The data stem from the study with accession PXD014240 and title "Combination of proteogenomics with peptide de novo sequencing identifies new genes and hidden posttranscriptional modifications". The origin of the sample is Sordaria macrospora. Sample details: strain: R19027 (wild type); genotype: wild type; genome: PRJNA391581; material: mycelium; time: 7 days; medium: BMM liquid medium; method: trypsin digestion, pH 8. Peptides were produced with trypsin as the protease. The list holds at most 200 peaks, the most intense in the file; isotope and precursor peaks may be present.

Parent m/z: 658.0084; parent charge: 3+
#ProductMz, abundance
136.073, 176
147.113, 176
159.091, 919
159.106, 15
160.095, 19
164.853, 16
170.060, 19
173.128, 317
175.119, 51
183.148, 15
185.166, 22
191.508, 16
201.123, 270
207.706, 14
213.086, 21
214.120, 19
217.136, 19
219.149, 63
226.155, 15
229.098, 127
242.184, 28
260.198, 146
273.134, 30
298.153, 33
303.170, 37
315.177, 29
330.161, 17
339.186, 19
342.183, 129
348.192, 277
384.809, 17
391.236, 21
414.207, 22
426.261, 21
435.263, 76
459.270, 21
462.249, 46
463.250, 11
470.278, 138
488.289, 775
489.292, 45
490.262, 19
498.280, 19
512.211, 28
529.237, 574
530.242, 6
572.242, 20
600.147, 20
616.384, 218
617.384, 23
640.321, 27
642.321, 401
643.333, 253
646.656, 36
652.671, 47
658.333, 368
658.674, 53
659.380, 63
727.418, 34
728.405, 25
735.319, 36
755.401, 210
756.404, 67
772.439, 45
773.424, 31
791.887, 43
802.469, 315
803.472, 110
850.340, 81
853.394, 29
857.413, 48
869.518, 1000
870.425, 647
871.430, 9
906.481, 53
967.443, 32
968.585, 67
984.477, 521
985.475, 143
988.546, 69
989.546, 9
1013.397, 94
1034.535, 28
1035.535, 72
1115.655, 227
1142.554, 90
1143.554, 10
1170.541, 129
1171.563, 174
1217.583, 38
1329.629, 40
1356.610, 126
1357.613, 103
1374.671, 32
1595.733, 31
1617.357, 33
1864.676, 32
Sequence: REQDLLDNWWKPMLK - very high, 99%
Mods: none
Chemical formula: C90H138N24O24S
Theoretical neutral mass: 1971.0037 Da
Matched intensity: 57%
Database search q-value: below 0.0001
Source protein: G domain-containing protein (SMACR_05289, A0A8S8ZJY5)
Protein's organism: Sordaria macrospora
Peak identities: y1+ (147.113), y2+ (260.198), y3+ (391.236), y4+ (488.289), y5+ (616.384), y6+ (802.469), y7+ (988.546), b3+ (414.207), b4+ (529.237), b5+ (642.321), b6+ (755.401), b7+ (870.425), b8+ (984.477), b9+ (1170.541), b10+ (1356.610), y2-H2O+ (242.184), y4-H2O+ (470.278), b4-NH3+ (512.211), b7-NH3+ (853.394), b8-NH3+ (967.443), a9+ (1142.554), int(KP) (226.155), int(PM) (229.098), int(PML) (342.183), imm(W) (159.091), imm(W) M+1 (160.095), y4+ M+1 (489.292), b4+ M+1 (530.242), y5+ M+1 (617.384), b6+ M+1 (756.404), y6+ M+1 (803.472), b7+ M+1 (871.430), b8+ M+1 (985.475), y7+ M+1 (989.546), a9+ M+1 (1143.554), b10+ M+1 (1357.613)
Probably co-isolated: TVFVPLTVGGGIR, 2+, precursor 658.39. Ions: y1+ (175.119), b2+ (201.123), b3+ (348.192), y5+ (459.270), y7+ (659.380), y9+ (869.518), y10+ (968.585), y11+ (1115.655)